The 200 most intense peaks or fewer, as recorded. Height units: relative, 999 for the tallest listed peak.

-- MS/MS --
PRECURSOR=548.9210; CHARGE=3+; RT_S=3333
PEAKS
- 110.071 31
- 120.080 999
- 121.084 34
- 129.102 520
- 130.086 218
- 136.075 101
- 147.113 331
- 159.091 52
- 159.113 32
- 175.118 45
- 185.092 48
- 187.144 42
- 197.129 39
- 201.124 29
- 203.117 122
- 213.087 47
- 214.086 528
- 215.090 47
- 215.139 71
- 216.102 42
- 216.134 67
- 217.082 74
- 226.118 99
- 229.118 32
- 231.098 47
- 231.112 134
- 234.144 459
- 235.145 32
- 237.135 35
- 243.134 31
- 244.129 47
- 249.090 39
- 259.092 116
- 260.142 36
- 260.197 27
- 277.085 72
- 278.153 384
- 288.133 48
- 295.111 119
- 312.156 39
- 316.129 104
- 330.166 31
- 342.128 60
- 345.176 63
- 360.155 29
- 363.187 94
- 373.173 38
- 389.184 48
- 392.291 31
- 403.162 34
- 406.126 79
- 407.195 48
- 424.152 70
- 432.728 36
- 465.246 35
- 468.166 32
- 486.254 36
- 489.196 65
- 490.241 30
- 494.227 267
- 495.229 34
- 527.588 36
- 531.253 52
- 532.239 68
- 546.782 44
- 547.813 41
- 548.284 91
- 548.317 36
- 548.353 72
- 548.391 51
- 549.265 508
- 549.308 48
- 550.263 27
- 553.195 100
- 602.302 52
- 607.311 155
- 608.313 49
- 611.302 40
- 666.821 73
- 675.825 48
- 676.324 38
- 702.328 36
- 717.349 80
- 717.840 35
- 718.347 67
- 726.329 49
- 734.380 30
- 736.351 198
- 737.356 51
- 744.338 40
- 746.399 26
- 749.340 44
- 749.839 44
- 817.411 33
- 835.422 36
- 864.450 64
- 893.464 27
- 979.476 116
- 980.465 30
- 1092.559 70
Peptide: FM[Oxidation]EEIDKEISEMK
Chance of being right: 0.99
PTMs: oxidation on M2
Elemental formula: C70H113N15O26S2
Theoretical neutral mass: 1643.7423 Da
Mass error: -0.7 ppm
Source protein: Actin-related protein 2/3 complex subunit 4 (ARPC4, P59998)
Taxon: Homo sapiens
Observed mass: 1643.741 Da
Assignments: immonium F = 120.080, immonium F 13C = 121.084, y1-H2O = 129.102, y1-NH3 = 130.086, y1 = 147.113, internal-IS = 201.124, internal-EI-CO = 215.139, internal-DK-CO = 216.134, internal-SE = 217.082, internal-ID = 229.118, internal-EE-CO = 231.098, b2-CH4SO = 231.112, internal-EI = 243.134, internal-DK = 244.129, internal-M[Oxidation]E-CO = 249.090, internal-EE = 259.092, y2-H2O = 260.142, internal-M[Oxidation]E = 277.085, y2 = 278.153, b2 = 295.111, internal-EIS-H2O = 312.156, internal-EIS = 330.166, b3-CH4SO = 360.155, internal-DKE = 373.173, y3-H2O = 389.184, internal-M[Oxidation]EE = 406.126, y3 = 407.195, b3 = 424.152, y7 2+ = 432.728, internal-EIDK = 486.254, b4-CH4SO = 489.196, y8 2+ = 490.241, y4 = 494.227, y4 13C = 495.229, precursor-CH4SO 3+ = 527.588, y9 2+ = 546.782, b4 = 553.195, y10-H2O 2+ = 602.302, y5 = 607.311, y5 13C = 608.313, y10 2+ = 611.302, y11-H2O 2+ = 666.821, y11 2+ = 675.825, y11 2+ 13C = 676.324, y6 = 736.351, y6 13C = 737.356, y12 2+ = 749.340, y12 2+ 13C = 749.839, y7 = 864.450, y8 = 979.476, y9 = 1092.559

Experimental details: Biological source: Homo sapiens. Sample details: clinical group: histologically normal; time: adult; material: B cells; extract: basic reversed-phase peptide fractionation; method: basic reversed-phase fractionation, LTQ Orbitrap Elite; fraction: 07. Ion dissociation was performed by HCD.